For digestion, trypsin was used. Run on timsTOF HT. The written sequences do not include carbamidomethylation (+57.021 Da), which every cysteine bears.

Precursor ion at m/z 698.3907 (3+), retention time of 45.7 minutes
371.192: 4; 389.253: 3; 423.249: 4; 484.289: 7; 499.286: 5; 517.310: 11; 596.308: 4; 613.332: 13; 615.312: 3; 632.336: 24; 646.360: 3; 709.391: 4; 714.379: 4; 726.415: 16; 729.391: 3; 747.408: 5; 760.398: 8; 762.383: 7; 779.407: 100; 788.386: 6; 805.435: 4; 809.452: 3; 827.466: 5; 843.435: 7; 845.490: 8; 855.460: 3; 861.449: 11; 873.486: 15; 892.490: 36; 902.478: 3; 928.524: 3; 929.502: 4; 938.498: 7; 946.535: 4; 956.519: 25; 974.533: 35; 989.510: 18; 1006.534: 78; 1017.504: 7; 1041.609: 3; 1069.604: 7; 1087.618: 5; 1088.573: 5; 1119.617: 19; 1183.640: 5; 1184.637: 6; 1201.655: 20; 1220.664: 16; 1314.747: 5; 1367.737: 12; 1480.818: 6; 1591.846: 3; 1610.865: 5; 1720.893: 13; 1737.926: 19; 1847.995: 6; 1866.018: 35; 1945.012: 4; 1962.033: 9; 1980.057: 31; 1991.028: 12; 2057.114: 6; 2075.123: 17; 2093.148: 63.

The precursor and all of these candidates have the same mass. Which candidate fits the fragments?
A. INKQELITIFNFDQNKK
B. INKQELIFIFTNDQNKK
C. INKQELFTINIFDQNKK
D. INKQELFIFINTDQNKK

C (INKQELFTINIFDQNKK). Totals of matched b and y ions: 14 for A, 12 for B, 22 for C and 14 for D.

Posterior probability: 99%
Explained peaks:
389.25	y3
517.31	y4
632.34	y5
779.41	y6
892.49	y7
1006.53	y8
1119.62	y9
1220.66	y10
1367.74	y11
1480.82	y12
805.44	y13++
1737.93	y14
1866.02	y15
1980.06	y16
484.29	b4
613.33	b5
726.42	b6
873.49	b7
974.53	b8
1087.62	b9
1201.66	b10
1314.75	b11
615.31	y5-NH3
762.38	y6-NH3
989.51	y8-NH3
1591.85	y13-H2O
1720.89	y14-NH3
1848.00	y15-H2O
1962.03	y16-H2O
596.31	b5-NH3
709.39	b6-NH3
956.52	b8-H2O
1069.60	b9-H2O
1183.64	b10-H2O
1184.64	b10-NH3
845.49	a7
946.54	a8
2093.15	p
371.19	QEL internal
499.29	KQEL internal